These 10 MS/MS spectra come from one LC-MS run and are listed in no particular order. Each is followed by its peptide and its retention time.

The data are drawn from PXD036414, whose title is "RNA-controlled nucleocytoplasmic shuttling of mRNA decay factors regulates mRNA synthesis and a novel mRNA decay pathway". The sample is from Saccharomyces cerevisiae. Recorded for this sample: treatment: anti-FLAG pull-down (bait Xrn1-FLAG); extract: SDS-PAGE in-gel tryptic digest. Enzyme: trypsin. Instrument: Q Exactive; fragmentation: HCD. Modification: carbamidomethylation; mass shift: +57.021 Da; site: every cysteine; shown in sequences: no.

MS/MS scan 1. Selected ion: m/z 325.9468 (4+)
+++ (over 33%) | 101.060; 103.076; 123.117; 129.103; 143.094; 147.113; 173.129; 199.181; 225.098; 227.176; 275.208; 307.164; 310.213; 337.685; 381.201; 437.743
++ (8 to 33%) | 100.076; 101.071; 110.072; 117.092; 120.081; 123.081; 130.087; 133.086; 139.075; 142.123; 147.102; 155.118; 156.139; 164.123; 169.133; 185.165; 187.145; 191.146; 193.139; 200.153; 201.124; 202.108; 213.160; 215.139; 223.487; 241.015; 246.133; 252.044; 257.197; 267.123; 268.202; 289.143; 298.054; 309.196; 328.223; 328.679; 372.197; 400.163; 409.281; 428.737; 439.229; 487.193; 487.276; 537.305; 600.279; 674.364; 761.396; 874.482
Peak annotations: 147.113 (y1); 275.208 (y2); 537.305 (y4); 674.364 (y5); 337.685 (y5^2+); 761.396 (y6); 381.201 (y6^2+); 874.482 (y7); 437.743 (y7^2+); 487.276 (y8^2+); 227.176 (b2); 328.223 (b3); 129.103 (y1-H2O); 130.087 (y1-NH3); 257.197 (y2-H2O); 328.679 (y5-H2O^2+); 372.197 (y6-H2O^2+); 428.737 (y7-H2O^2+); 310.213 (b3-H2O); 409.281 (b4-H2O); 199.181 (a2); 173.129 (internal-TV-CO); 185.165 (internal-VL-CO); 187.145 (internal-LT-CO); 201.124 (internal-TV); 213.160 (internal-VL); 215.139 (internal-LT); 225.098 (internal-SH); 400.163 (internal-HFD); 487.193 (internal-SHFD); 110.072 (imm(H)); 120.081 (imm(F))
Putative peptide: LLTVLSHFDKK [high, 99%]
Elution time: 81.9 minutes

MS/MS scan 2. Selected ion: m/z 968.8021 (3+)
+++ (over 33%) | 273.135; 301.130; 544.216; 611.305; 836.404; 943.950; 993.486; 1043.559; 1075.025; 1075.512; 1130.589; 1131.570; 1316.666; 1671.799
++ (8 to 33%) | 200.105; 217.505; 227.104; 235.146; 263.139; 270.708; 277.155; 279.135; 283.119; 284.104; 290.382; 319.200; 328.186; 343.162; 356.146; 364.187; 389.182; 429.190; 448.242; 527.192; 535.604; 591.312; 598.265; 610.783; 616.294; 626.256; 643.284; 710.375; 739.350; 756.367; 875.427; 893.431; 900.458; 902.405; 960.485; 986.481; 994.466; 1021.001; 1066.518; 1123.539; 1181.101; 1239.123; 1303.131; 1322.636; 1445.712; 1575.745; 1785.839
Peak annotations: 319.200 (y3); 448.242 (y4); 611.305 (y5); 710.375 (y6); 1043.559 (y9); 1130.589 (y10); 1316.666 (y11); 1445.712 (y12); 1671.799 (y14); 836.404 (y14^2+); 1785.839 (y15); 893.431 (y15^2+); 943.950 (y16^2+); 993.486 (y17^2+); 1075.025 (y18^2+); 1131.570 (y19^2+); 1181.101 (y20^2+); 301.130 (b2); 429.190 (b3); 544.216 (b4); 643.284 (b5); 756.367 (b6); 1066.518 (y18-NH3^2+); 283.119 (b2-H2O); 284.104 (b2-NH3); 527.192 (b4-NH3); 626.256 (b5-NH3); 739.350 (b6-NH3); 902.405 (b7-NH3); 273.135 (a2); 227.104 (internal-PE); 235.146 (internal-YV-CO); 263.139 (internal-YV); 277.155 (internal-IY); 328.186 (internal-DVI); 343.162 (internal-QDV); 356.146 (internal-PEE); 364.187 (internal-YVT)
Putative peptide: NWQDVIYVTNPEEWSPHVVYEATK [high, 99%]
Elution time: 105.5 minutes

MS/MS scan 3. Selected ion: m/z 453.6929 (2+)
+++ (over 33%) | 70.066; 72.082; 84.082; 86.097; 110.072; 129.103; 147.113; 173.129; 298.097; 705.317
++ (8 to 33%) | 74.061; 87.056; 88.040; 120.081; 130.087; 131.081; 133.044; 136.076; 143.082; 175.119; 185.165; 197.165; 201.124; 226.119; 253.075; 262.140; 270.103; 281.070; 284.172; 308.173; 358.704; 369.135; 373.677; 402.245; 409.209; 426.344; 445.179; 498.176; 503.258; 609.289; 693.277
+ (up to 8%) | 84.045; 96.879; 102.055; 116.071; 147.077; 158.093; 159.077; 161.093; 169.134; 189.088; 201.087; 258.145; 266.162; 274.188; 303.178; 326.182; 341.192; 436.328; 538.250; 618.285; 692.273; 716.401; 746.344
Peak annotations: 147.113 (y1); 262.140 (y2); 409.209 (y3); 538.250 (y4); 609.289 (y5); 746.344 (y6); 373.677 (y6^2+); 298.097 (b2); 369.135 (b3); 498.176 (b4); 129.103 (y1-H2O); 130.087 (y1-NH3); 133.044 (a1); 270.103 (a2); 445.179 (precursor-NH3^2+); 84.045 (imm(E-H2O)); 84.082 (imm(K-NH3)); 88.040 (imm(D)); 102.055 (imm(E)); 110.072 (imm(H)); 120.081 (imm(F))
Putative peptide: CHAEFDK [high, 99%]
Elution time: 45.4 minutes

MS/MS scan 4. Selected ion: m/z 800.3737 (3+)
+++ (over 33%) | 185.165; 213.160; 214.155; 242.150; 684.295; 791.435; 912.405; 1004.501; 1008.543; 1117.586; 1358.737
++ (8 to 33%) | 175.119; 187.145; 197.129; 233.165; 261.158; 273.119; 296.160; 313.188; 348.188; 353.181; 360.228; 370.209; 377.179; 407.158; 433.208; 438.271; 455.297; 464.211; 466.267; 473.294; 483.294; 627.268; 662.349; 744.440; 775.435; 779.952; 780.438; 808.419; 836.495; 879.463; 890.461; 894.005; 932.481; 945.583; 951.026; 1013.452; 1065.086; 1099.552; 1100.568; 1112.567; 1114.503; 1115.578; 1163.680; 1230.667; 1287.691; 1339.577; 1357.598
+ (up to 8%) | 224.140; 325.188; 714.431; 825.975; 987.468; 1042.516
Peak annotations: 175.119 (y1); 377.179 (y3); 464.211 (y4); 627.268 (y5); 684.295 (y6); 912.405 (y8); 1013.452 (y9); 1114.503 (y10); 1357.598 (y13); 213.160 (b2); 360.228 (b3); 808.419 (b7); 879.463 (b8); 1042.516 (b9); 1099.552 (b10); 273.119 (y2-NH3); 1339.577 (y13-H2O); 455.297 (b4-H2O); 185.165 (a2); 407.158 (internal-GDYA); 433.208 (internal-FLGD)
Putative peptide: VIFLGDYAYGGETTIDGYSSDR [high, 99%]
Elution time: 105.0 minutes

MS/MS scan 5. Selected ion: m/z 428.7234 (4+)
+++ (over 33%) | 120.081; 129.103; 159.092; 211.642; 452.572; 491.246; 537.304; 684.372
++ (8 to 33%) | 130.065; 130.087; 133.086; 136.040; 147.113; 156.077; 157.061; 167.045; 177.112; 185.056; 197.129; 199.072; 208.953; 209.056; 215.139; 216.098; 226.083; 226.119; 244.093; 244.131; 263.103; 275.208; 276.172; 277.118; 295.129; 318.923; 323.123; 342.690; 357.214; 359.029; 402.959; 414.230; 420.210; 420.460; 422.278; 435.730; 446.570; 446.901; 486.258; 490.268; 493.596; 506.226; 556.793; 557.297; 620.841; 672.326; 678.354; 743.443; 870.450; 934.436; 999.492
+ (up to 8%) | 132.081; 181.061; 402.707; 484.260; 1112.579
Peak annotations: 147.113 (y1); 275.208 (y2); 422.278 (y3); 211.642 (y3^2+); 537.304 (y4); 684.372 (y5); 342.690 (y5^2+); 870.450 (y6); 435.730 (y6^2+); 999.492 (y7); 1112.579 (y8); 556.793 (y8^2+); 620.841 (y9^2+); 414.230 (y9^3+); 678.354 (y10^2+); 452.572 (y10^3+); 490.268 (y11^3+); 244.093 (b2); 129.103 (y1-H2O); 130.087 (y1-NH3); 491.246 (y7-H2O^2+); 226.083 (b2-H2O); 216.098 (a2); 244.131 (internal-DK); 263.103 (internal-FD); 276.172 (internal-FK); 357.214 (internal-IDK); 486.258 (internal-EIDK); 120.081 (imm(F)); 159.092 (imm(W)); 557.297 (y8^2+ M+1)
Putative peptide: NEIDKIEWFDFKK [high, 99%]
Elution time: 93.9 minutes

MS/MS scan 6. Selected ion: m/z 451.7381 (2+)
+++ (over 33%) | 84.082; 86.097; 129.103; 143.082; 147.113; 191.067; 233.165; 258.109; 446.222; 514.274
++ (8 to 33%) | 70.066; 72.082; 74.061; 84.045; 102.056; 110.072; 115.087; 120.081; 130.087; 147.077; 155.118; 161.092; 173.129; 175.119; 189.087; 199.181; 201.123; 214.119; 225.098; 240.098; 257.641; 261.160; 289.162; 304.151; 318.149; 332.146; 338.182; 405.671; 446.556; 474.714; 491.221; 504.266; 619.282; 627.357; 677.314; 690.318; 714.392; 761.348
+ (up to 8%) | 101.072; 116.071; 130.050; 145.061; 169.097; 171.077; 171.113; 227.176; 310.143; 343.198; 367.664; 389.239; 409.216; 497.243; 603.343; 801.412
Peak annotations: 175.119 (y1); 514.274 (y4); 257.641 (y4^2+); 627.357 (y5); 714.392 (y6); 189.087 (b2); 497.243 (y4-NH3); 171.077 (b2-H2O); 258.109 (b3-H2O); 74.061 (a1); 161.092 (a2); 70.066 (imm(P)); 84.045 (imm(Q-NH3)); 86.097 (imm(L/I)); 101.072 (imm(Q))
Putative peptide: TSSLPNQR [high, 99%]
Elution time: 48.5 minutes

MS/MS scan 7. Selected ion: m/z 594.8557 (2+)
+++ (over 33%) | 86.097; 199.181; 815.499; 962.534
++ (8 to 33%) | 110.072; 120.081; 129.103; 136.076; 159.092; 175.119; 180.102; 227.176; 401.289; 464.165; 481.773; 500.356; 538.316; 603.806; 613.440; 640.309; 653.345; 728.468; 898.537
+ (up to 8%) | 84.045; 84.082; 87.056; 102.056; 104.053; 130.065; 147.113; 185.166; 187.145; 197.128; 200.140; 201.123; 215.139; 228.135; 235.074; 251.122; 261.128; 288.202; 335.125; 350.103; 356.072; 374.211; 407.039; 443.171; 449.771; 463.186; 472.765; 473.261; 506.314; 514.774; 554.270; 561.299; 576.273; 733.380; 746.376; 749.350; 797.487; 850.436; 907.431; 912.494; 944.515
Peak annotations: 175.119 (y1); 288.202 (y2); 401.289 (y3); 500.356 (y4); 613.440 (y5); 728.468 (y6); 815.499 (y7); 962.534 (y8); 481.773 (y8^2+); 538.316 (y9^2+); 227.176 (b2); 374.211 (b3); 576.273 (b5); 797.487 (y7-H2O); 898.537 (y8-CH4SO); 449.771 (y8-CH4SO^2+); 472.765 (y8-H2O^2+); 473.261 (y8-NH3^2+); 506.314 (y9-CH4SO^2+); 199.181 (a2); 235.074 (internal-M[Oxidation]S); 261.128 (internal-LM[Oxidation]); 350.103 (internal-M[Oxidation]SD); 463.186 (internal-LM[Oxidation]SD); 86.097 (imm(L/I)); 104.053 (imm(M))
Putative peptide: ILM[Oxidation]SDIVILR [high, 99%]
Elution time: 92.0 minutes

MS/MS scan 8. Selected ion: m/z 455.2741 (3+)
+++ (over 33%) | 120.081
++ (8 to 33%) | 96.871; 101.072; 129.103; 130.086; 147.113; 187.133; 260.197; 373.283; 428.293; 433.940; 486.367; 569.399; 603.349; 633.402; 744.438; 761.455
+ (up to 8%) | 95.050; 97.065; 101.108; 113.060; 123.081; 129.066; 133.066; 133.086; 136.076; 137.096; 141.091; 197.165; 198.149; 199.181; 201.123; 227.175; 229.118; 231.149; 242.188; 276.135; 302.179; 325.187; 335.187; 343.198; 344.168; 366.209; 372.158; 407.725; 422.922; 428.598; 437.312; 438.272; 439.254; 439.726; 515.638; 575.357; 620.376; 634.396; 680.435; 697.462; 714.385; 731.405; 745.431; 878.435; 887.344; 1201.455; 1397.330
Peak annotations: 147.113 (y1); 260.197 (y2); 373.283 (y3); 486.367 (y4); 633.402 (y5); 761.455 (y6); 343.198 (b3); 603.349 (b5); 302.179 (b5^2+); 731.405 (b6); 366.209 (b6^2+); 878.435 (b7); 439.726 (b7^2+); 129.103 (y1-H2O); 130.086 (y1-NH3); 242.188 (y2-H2O); 569.399 (y5-CH4SO); 697.462 (y6-CH4SO); 744.438 (y6-NH3); 325.187 (b3-H2O); 438.272 (b4-H2O); 439.254 (b4-NH3); 714.385 (b6-NH3); 101.108 (a1); 575.357 (a5); 433.940 (precursor-CH4SO^3+); 199.181 (internal-II-CO); 201.123 (internal-DL-CO); 227.175 (internal-II); 229.118 (internal-DL); 276.135 (internal-FQ); 101.072 (imm(Q)); 120.081 (imm(F))
Putative peptide: KVDLFQM[Oxidation]IILK [high, 99%]
Elution time: 99.0 minutes

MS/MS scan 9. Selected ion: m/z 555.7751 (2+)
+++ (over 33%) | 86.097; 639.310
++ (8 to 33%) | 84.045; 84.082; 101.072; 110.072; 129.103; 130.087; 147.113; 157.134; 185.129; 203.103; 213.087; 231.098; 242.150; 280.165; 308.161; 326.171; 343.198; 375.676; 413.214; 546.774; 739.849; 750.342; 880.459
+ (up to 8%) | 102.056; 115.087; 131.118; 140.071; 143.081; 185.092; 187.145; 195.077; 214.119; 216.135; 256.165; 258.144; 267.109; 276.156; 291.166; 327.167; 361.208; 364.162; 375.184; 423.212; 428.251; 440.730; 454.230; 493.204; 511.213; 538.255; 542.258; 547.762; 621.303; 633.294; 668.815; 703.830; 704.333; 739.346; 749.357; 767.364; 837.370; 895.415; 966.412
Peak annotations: 147.113 (y1); 276.156 (y2); 413.214 (y3); 542.258 (y4); 639.310 (y5); 767.364 (y6); 880.459 (y7); 440.730 (y7^2+); 231.098 (b2); 129.103 (y1-H2O); 130.087 (y1-NH3); 258.144 (y2-H2O); 621.303 (y5-H2O); 749.357 (y6-H2O); 750.342 (y6-NH3); 375.184 (y6-H2O^2+); 375.676 (y6-NH3^2+); 213.087 (b2-H2O); 326.171 (b3-H2O); 454.230 (b4-H2O); 102.056 (a1); 203.103 (a2); 546.774 (precursor-H2O^2+); 242.150 (internal-LQ); 267.109 (internal-EH); 343.198 (internal-TLQ); 364.162 (internal-PEH); 493.204 (internal-PEHE); 84.045 (imm(E-H2O)); 84.082 (imm(K-NH3)); 86.097 (imm(L/I)); 101.072 (imm(Q)); 110.072 (imm(H))
Putative peptide: ETLQPEHEK [high, 99%]
Elution time: 45.2 minutes

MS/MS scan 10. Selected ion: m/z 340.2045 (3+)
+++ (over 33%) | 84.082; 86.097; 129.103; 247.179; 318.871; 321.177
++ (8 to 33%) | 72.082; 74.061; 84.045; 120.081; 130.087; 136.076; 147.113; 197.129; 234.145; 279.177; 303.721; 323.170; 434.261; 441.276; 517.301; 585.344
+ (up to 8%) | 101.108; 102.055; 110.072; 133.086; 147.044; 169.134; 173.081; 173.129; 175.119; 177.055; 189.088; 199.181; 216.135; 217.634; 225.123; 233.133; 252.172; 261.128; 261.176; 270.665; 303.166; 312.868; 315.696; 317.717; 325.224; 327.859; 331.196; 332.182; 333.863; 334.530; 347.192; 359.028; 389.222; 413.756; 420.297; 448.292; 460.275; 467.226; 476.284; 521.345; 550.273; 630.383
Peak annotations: 147.113 (y1); 74.061 (y1^2+); 234.145 (y2); 321.177 (y3); 434.261 (y4); 217.634 (y4^2+); 630.383 (y6); 315.696 (y6^2+); 261.128 (b2); 389.222 (b3); 585.344 (b5); 129.103 (y1-H2O); 130.087 (y1-NH3); 216.135 (y2-H2O); 303.166 (y3-H2O); 197.129 (b2-CH4SO); 325.224 (b3-CH4SO); 521.345 (b5-CH4SO); 233.133 (a2); 318.871 (precursor-CH4SO^3+); 334.530 (precursor-NH3^3+); 72.082 (imm(V)); 84.082 (imm(K-NH3)); 86.097 (imm(L/I)); 101.108 (imm(K))
Putative peptide: M[Oxidation]IKPVISSK [high, 99%]
Elution time: 55.1 minutes